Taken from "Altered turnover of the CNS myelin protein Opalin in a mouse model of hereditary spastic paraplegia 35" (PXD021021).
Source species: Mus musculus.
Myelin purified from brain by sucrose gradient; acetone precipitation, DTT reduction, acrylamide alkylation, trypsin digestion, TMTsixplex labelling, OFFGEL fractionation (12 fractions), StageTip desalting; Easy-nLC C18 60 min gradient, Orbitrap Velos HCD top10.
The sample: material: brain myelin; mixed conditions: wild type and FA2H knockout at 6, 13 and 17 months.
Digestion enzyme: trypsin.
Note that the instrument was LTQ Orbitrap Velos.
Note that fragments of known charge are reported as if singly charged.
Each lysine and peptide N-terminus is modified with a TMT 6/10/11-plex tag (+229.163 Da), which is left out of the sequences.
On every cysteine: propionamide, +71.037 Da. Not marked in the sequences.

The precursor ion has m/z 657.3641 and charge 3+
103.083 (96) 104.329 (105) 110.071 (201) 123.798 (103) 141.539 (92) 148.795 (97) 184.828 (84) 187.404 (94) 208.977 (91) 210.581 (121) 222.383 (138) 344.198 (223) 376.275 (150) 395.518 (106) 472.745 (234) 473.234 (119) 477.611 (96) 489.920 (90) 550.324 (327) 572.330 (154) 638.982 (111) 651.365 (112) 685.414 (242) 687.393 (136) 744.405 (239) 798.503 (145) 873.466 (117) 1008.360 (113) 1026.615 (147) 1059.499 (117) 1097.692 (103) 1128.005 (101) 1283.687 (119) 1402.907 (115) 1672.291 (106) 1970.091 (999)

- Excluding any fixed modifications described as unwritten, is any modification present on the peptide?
  Negative.

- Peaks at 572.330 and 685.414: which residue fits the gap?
  A difference of 113.084 is observed; it matches leucine or isoleucine (L/I), residue mass 113.084.

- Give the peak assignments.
  376.275 -> y1, 550.324 -> y2, 687.393 -> y3, 344.198 -> y3 2+, 744.405 -> y4, 873.466 -> y5, 472.745 -> y6 2+, 1059.499 -> y7, 572.330 -> b3, 685.414 -> b4, 798.503 -> b5, 1026.615 -> b7, 1283.687 -> b10, 651.365 -> prec-H2O 3+, 1970.091 -> prec, 110.071 -> H immonium

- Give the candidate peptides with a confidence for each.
  LDNILLDAEGHCK
Estimated probability: 0.99